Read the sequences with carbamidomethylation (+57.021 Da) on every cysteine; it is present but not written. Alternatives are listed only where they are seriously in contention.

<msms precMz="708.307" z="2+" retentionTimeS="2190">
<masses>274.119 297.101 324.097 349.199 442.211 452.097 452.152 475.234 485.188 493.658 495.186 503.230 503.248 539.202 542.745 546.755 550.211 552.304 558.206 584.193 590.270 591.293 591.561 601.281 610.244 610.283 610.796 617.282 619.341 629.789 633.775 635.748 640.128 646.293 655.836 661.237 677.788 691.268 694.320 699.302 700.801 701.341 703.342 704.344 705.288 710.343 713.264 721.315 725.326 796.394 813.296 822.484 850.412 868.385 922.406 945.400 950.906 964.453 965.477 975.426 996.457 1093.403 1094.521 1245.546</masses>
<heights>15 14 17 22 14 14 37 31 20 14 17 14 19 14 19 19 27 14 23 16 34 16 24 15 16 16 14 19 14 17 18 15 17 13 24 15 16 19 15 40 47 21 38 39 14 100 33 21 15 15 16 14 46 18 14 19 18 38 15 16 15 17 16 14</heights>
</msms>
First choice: CYQNFLDYHR
Estimated confidence: 0.99
Modified residues: only the fixed ones
Chemical formula: C63H86N18O18S
Calculated mass: 1414.6088 Da
Explained intensity: 24%
Bond coverage: 6 of 9
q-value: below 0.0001
Order not fixed by the main ion series: C1-Y2, Y8-R10
Assignments: y_6 = 850.412; p-18^2 = 699.302; y_5 = 703.342; y_7 = 964.453; b_3 = 452.152; y_4 = 590.270; b_5 = 713.264; y_3 = 475.234; y_8^2 = 546.755; b_2 = 324.097

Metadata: The sample: organism: Macaca fascicularis; material: sperm. Enzyme used for proteolysis: trypsin. For these measurements the instrument was timsTOF Pro.